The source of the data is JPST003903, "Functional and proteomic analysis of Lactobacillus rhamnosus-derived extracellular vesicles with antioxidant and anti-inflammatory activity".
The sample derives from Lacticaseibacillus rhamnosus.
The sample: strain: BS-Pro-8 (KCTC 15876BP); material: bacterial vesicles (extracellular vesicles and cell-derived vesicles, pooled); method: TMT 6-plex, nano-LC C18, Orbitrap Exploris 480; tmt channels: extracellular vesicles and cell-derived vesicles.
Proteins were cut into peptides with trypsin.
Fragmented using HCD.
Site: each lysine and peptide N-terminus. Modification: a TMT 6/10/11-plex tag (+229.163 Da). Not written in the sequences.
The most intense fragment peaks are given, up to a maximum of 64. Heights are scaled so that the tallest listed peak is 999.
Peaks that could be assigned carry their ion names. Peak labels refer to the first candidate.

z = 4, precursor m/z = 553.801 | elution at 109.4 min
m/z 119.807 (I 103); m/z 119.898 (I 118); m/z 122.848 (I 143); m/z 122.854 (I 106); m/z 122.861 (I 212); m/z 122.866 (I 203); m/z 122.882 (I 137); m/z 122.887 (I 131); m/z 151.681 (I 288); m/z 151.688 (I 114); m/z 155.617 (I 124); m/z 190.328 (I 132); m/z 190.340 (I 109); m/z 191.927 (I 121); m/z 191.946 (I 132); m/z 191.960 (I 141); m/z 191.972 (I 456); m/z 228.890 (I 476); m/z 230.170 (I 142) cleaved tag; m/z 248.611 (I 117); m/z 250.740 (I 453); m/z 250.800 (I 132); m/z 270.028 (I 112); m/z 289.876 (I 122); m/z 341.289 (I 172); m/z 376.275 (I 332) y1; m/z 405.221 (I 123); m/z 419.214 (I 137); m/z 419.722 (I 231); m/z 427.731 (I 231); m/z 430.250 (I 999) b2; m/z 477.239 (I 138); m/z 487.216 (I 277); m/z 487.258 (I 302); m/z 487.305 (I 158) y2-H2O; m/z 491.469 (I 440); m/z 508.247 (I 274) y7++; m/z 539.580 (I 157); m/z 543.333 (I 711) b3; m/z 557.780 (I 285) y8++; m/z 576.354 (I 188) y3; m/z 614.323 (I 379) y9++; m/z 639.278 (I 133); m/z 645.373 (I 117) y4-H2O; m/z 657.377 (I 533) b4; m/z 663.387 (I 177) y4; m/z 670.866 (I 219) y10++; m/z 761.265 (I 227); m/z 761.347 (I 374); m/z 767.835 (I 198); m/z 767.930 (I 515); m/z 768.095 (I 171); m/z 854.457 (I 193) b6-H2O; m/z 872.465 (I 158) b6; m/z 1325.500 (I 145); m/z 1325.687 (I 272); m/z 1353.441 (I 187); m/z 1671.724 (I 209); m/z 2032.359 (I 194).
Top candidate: EALNQSIIVAQESAEK, carrying an aluminium ion in place of three protons (+23.958 Da) at an undetermined site
Estimated probability: 0.90